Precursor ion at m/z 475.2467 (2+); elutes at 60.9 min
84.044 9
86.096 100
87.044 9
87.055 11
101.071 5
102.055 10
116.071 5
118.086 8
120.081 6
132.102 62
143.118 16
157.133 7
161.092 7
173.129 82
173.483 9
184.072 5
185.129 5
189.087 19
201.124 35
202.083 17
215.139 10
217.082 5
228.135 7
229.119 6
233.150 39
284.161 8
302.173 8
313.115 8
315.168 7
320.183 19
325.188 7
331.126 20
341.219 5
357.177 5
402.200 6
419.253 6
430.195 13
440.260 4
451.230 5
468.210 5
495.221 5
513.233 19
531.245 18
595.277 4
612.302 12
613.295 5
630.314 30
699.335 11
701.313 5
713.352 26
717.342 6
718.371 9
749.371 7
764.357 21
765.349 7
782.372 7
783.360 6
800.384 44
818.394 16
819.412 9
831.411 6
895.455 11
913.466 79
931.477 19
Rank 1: SLNSEVSTL [80%]; or SLNSEVSTI [20%]
Observed mass: 948.479 Da
Peaks accounted for (best match): 86.096 immonium L/I, 173.129 a_2, 132.102 y_1, 800.384 b_8-H2O, 233.150 y_2, 201.124 b_2, 630.314 b_6, 331.126 internal NSE, 189.087 internal ST, 513.233 b_5-H2O, 320.183 y_3, 531.245 b_5, 202.083 internal NS, 818.394 b_8, 430.195 internal NSEV, 612.302 b_6-H2O, 87.055 immonium N, 699.335 b_7-H2O, 215.139 y_2-H2O, 102.055 immonium E, 84.044 immonium E-H2O, 313.115 internal NSE-H2O, 302.173 y_3-H2O, 749.371 y_7, 161.092 internal ST-CO, 228.135 internal LN, 315.168 b_3, 419.253 y_4, 229.119 internal EV, 717.342 b_7, 402.200 b_4, 217.082 internal SE, 184.072 internal NS-H2O

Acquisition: The analysed material came from Homo sapiens. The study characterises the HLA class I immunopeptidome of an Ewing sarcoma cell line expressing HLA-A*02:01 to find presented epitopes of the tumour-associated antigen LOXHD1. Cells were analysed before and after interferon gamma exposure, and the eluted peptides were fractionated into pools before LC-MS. HLA-I complexes from SK-N-MC/HLA-A*02:01 cells were immunoprecipitated (bb7.2 then w6/32) and acid-eluted. Peptides were fractionated on monolithic C18 RP-HPLC into pools, then analysed label-free on an Orbitrap Fusion. Recorded for this sample: run type: fraction series; strain: SK-N-MC expressing HLA-A*02:01; material: cells; health: Ewing sarcoma; treatment: untreated; extract: HLA class I peptides (bb7.2 immunoprecipitation); fraction: 7. No protease was used to prepare these peptides. MS instrument: Orbitrap Fusion.